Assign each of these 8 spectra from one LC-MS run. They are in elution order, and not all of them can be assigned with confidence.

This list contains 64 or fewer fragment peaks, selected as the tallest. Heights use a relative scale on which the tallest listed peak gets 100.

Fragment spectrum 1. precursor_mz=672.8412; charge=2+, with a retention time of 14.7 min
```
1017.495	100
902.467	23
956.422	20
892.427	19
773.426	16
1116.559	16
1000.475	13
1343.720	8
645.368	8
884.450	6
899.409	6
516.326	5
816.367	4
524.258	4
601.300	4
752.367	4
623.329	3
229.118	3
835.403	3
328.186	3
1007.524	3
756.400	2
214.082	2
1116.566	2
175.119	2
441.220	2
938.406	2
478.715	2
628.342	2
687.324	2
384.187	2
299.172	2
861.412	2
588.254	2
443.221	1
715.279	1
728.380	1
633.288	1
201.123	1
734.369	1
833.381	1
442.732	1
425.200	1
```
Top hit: [+27.9949]-SLVDEQENVKR (85%); anything else (15%)
Monoisotopic mass: 1343.6681 Da | Explained intensity: 62% | Bonds covered: 7 of 10 | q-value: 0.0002 | Order taken from the database: S1-L2, N8-K10
Annotation:
175.119	y1
201.123	a2
229.118	b2
328.186	b3
425.200	b4-H2O
442.732	y7-H2O++
516.326	y4
628.342	y5-NH3
645.368	y5
756.400	y6-NH3
773.426	y6
884.450	y7-H2O
902.467	y7
1000.475	y8-NH3
1017.495	y8
1116.566	y9

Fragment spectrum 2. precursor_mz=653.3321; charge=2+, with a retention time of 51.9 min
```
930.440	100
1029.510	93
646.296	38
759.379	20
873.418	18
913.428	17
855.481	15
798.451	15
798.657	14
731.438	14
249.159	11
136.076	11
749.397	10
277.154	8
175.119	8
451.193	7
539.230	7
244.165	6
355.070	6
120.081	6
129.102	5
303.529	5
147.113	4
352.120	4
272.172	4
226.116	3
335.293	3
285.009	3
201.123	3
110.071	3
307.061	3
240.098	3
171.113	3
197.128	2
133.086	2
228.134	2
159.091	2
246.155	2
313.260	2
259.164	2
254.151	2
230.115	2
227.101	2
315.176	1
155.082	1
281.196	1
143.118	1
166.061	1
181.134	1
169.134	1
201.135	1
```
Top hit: LYVGNLSWD[-18.0106]TR (60%); LYVGNLS[-18.0106]WDTR (20%); LYVGNLSWDT[-18.0106]R (10%)
Taxon: Chlamydomonas reinhardtii
Annotation for the leading candidate:
136.076	Imm-Y
159.091	Imm-W
175.119	y1
201.123	int(LS)
228.134	int(NL)
249.159	a2
277.154	b2
646.296	y5
759.379	y6
873.418	y7
930.440	y8
1029.510	y9

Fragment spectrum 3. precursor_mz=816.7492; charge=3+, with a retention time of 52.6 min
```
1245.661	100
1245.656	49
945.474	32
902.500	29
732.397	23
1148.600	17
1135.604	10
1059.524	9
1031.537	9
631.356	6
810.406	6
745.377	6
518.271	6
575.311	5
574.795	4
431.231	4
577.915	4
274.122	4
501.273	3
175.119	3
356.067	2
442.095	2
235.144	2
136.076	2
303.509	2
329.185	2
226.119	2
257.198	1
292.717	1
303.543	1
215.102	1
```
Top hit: VYDKYGTLM[+15.9949]LNTEGLTLSGAQR isolated at M+2 (90%)
Monoisotopic mass: 2445.2210 Da | Explained intensity: 27% | Bonds covered: 7 of 21 | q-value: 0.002 | Taxon: Chlamydomonas reinhardtii | Order taken from the database: V1-T12, G14-L15, G19-Q21
Annotation:
136.076	Imm-Y
175.119	y1
235.144	a2
431.231	y4
518.271	y5
631.356	y6
732.397	y7
745.377	y14-NH3++
810.406	precursor-NH3+++
902.500	y9
1031.537	y10

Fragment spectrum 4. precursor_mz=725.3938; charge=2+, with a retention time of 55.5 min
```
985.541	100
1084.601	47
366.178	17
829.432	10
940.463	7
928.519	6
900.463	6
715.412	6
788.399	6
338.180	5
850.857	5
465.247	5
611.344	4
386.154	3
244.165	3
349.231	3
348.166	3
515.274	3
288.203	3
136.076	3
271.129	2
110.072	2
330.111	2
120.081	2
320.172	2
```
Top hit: [+27.9949]-LSHVGNVNLAELR (85%); anything else (15%)
Monoisotopic mass: 1448.7736 Da | Explained intensity: 78% | Bonds covered: 6 of 12 | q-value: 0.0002 | Taxon: Chlamydomonas reinhardtii | Order taken from the database: L1-S2, N6-V7, N8-E11, L12-R13
Annotation:
110.072	Imm-H
288.203	y2
338.180	a3
348.166	b3-H2O
366.178	b3
465.247	b4
611.344	y11++
715.412	y6
928.519	y8
985.541	y9
1084.601	y10

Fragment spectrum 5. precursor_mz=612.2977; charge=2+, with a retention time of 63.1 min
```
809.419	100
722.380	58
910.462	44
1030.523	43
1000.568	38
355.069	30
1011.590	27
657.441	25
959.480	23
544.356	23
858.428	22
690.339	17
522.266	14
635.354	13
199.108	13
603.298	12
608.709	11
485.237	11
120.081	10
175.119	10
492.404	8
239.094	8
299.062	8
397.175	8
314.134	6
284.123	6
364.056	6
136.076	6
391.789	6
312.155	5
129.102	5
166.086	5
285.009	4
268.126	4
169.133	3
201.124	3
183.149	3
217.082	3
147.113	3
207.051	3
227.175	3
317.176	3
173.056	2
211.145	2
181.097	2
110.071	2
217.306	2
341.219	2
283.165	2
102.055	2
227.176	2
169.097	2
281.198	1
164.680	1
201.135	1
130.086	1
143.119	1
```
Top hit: [+27.9949]-LGDTSSLREAF (90%)
Monoisotopic mass: 1222.5830 Da | Explained intensity: 48% | Bonds covered: 8 of 10 | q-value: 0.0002 | Taxon: Chlamydomonas reinhardtii | Order taken from the database: L1-G2, E9-A10
Annotation:
102.055	Imm-E
120.081	Imm-F
166.086	y1
173.056	int(GD)
181.097	b2-H2O
199.108	b2
201.124	int(SL)
217.082	int(DT)
314.134	b3
397.175	b4-H2O
485.237	b9-H2O++
522.266	y4
603.298	precursor-H2O++
635.354	y5
722.380	y6
809.419	y7
858.428	b8
910.462	y8

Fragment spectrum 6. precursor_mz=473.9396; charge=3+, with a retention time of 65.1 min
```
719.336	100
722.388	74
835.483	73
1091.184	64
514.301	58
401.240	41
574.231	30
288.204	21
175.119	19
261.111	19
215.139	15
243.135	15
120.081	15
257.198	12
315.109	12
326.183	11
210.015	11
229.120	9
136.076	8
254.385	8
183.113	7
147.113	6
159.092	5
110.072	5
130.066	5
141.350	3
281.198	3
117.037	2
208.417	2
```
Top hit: DLELLLAHPELR isolated at M+1 (99%)
Monoisotopic mass: 1417.7929 Da | Explained intensity: 46% | Bonds covered: 7 of 11 | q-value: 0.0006 | Taxon: Chlamydomonas reinhardtii | Order taken from the database: D1-L2, E3-L5, P9-E10
Annotation:
110.072	Imm-H
175.119	y1
215.139	int(LE-CO)
229.120	b2
243.135	int(LE)
288.204	y2
326.183	y5++
514.301	y4
722.388	y6
835.483	y7

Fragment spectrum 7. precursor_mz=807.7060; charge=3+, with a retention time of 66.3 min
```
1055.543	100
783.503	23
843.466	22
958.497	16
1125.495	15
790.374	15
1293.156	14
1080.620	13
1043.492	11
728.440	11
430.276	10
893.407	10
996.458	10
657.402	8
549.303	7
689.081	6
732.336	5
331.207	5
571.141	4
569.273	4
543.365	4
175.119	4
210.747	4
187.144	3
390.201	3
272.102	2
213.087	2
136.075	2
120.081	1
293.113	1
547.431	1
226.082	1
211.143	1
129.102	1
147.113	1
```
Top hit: C[+39.9949]KSPLYEFDDQPDDANIVGVR (70%); anything else (30%)
Annotation:
120.081	Imm-F
136.075	Imm-Y
175.119	y1
211.143	int(PL)
213.087	int(PD)
293.113	int(YE)
331.207	y3
430.276	y4
543.365	y5
569.273	b5
657.402	y6
728.440	y7
732.336	b6
843.466	y8
958.497	y9
1055.543	y10

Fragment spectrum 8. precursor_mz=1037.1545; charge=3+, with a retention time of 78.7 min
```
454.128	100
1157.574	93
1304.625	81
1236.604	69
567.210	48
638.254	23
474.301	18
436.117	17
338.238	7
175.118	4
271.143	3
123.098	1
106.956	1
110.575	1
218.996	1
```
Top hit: [+27.9949]-M[+15.9949]YDLAASPAEILAADGATPTKDNC[+57.0215]DSVIR (40%); anything else (60%)
Annotation:
175.118	y1
436.117	b3-H2O
454.128	b3
474.301	y4
567.210	b4
638.254	b5
1157.574	y22++
1236.604	y24++
1304.625	y11

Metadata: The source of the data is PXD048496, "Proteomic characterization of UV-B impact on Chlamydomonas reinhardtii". The sample was prepared from Chlamydomonas reinhardtii. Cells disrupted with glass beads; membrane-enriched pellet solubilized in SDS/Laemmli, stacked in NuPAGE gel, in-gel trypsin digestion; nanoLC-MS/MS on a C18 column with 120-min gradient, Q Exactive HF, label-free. Conditions of this sample: material: cells, membrane-enriched pellet; treatment: control (UV-B blocked); time: 16 h; medium: High Salt Medium. Enzymatic digestion was performed using trypsin. Acquisition was done on Q Exactive HF.